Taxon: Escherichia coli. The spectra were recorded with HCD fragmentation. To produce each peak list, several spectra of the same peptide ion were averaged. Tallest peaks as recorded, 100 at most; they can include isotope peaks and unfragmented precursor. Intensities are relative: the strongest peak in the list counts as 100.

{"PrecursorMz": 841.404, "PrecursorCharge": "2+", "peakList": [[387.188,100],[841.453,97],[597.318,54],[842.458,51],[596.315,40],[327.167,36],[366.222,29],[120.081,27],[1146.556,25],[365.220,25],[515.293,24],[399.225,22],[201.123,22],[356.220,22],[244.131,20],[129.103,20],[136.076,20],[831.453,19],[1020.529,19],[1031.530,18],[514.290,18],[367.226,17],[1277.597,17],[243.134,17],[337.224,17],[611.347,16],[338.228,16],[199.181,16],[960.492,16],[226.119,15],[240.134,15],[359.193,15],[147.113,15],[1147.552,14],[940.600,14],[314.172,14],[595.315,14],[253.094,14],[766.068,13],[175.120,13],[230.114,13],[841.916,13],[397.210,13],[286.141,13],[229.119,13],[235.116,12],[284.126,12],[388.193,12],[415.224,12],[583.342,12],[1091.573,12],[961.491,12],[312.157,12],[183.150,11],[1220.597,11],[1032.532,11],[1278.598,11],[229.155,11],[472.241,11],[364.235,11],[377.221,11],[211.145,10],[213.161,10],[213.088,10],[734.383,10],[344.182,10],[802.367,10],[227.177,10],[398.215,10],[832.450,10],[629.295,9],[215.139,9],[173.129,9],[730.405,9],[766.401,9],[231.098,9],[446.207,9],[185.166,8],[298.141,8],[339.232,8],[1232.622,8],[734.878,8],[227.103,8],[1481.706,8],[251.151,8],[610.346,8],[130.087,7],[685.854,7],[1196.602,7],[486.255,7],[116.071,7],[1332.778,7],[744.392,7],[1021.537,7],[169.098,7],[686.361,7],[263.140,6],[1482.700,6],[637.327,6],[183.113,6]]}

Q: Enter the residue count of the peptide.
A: 15 residues in total.

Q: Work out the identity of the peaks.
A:
175.12	y1 +R
583.34	y5
730.41	y6 +F
831.45	y7 +T
960.49	y8 +E
1031.53	y9 +A
1146.56	y10 +D
1277.60	y11 +M
1481.71	y13 +GF
201.12	b2 +VT
472.24	y8-NH3++
183.11	b2-H2O
240.13	b3-H2O
173.13	a2
120.08	Imm-F
832.45	y7 isotope
961.49	y8 isotope
1032.53	y9 isotope
1147.55	y10 isotope
1278.60	y11 isotope
1482.70	y13 isotope

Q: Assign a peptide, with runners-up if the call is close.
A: {"VTGFMDAETFSAHLR": "99%"}